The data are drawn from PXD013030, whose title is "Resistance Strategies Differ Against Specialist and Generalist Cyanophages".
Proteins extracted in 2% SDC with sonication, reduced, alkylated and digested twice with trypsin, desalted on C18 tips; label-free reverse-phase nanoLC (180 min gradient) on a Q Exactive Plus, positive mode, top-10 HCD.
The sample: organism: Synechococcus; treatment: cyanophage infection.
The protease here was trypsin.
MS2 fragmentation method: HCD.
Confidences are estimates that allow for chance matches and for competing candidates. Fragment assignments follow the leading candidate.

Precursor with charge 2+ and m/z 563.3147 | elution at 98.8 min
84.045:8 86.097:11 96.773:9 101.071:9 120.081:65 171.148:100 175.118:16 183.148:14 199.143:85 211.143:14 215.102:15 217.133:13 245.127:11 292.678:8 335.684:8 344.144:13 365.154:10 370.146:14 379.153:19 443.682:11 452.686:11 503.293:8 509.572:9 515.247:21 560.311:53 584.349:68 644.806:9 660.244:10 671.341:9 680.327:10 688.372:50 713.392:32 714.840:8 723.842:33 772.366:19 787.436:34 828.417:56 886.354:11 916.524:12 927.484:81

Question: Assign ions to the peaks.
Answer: {"171.148": "a2", "199.143": "b2", "927.484": "y9", "584.349": "y6", "828.417": "y8", "713.392": "y7", "175.118": "y1", "215.102": "internal VD", "344.144": "internal VDE", "292.678": "y6^2+", "84.045": "imm. E-H2O"}

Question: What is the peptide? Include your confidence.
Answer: VVVDEPAAVAR - near certain, 99%

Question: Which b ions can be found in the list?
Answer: b2.

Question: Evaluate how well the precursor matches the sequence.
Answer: Error -3.7 ppm vs. calculated m/z 563.3168.